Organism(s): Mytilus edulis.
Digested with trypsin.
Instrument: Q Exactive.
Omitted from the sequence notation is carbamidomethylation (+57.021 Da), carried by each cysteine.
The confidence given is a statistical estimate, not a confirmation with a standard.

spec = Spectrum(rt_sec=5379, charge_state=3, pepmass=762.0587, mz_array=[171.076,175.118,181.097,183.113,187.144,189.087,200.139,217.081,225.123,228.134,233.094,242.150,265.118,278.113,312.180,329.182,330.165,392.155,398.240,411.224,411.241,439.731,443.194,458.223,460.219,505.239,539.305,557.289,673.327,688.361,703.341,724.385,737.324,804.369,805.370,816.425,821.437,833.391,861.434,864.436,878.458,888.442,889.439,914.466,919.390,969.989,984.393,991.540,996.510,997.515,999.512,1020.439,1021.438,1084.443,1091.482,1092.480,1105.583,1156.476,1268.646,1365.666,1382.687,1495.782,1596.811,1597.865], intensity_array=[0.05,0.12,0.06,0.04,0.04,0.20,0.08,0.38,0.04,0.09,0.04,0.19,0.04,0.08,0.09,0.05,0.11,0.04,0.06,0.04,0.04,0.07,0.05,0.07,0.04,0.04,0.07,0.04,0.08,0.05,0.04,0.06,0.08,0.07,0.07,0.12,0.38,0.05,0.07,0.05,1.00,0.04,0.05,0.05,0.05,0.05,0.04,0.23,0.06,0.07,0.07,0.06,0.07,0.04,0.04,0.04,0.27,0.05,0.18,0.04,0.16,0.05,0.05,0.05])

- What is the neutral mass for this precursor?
  Computed: 2283.154 Da. Method: (m/z − 1.00728) × 3.

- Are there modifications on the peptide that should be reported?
  None to report.

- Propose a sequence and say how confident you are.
  SEIQVMTLNYNIGPGQQVHR
How sure: 99%

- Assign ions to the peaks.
  175.118 = y_1+, 189.087 = a_2+, 200.139 = internal QV-CO, 217.081 = b_2+, 228.134 = internal QV, 233.094 = internal MT, 242.150 = internal IQ, 278.113 = internal NY, 312.180 = y_2+, 329.182 = internal TLN, 330.165 = b_3+, 392.155 = internal NYN, 411.224 = y_7++, 411.241 = y_3+, 439.731 = y_8++, 458.223 = b_4+, 460.219 = internal QVMT, 505.239 = internal LNYN, 539.305 = y_4+, 557.289 = b_5+, 724.385 = y_6+, 821.437 = y_7+, 861.434 = y_8-NH3+, 864.436 = y_15++, 878.458 = y_8+, 991.540 = y_9+, 1105.583 = y_10+, 1268.646 = y_11+, 1365.666 = y_12-NH3+, 1382.687 = y_12+, 1495.782 = y_13+, 1596.811 = y_14+
Likely co-fragmented peptide: IPSAVGYQPTLATDMGTM[+15.9949]QER/3 at m/z 761.36, with 688.361 = b_7+, 737.324 = y_6+, 816.425 = b_8+, 1084.443 = y_9+